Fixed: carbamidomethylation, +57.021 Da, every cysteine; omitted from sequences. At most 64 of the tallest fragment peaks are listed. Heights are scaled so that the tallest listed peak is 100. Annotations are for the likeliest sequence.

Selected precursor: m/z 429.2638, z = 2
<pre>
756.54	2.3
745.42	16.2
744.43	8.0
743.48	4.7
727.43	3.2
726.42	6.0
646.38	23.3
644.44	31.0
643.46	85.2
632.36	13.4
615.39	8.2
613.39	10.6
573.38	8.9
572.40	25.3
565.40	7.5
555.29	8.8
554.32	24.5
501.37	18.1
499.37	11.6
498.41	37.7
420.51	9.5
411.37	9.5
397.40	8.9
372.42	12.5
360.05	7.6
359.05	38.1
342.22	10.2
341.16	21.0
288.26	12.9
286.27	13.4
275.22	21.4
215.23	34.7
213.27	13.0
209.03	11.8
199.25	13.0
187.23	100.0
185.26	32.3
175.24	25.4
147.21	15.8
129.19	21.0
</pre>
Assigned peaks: 175.24 [y1], 501.37 [y5], 572.40 [y6], 643.46 [y7], 756.54 [y8], 215.23 [b2], 286.27 [b3], 187.23 [a2], 420.51 [precursor-H2O++], 573.38 [y6 13C], 644.44 [y7 13C]
Top hit: TLAAAAIAR
Reliability: firm
Chemical formula: C37H68N12O11 | Theoretical neutral mass: 856.5131 Da | Cleavages seen: 5 of 8 | Precursor neutral mass: 856.513 Da | Order taken from the database: A5-A8

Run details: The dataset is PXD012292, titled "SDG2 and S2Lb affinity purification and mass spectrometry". Species of origin: Arabidopsis thaliana. Affinity purification-mass spectrometry was used to identify proteins interacting with the Arabidopsis histone H3K4 methyltransferase SDG2 and the COMPASS-like subunit S2Lb. Immunoprecipitates from myc-SDG2 and S2Lb-GFP expressing seedlings were compared with wild-type seedling controls across biological replicates. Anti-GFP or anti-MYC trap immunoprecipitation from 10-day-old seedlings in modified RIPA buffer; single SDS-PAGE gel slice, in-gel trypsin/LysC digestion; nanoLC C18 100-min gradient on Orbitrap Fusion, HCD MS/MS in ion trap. Sample conditions: material: seedlings; time: 10 days old. Cleavage enzyme: trypsin. Instrument = Orbitrap Fusion. The fragment scans are low resolution (about ±0.5 m/z).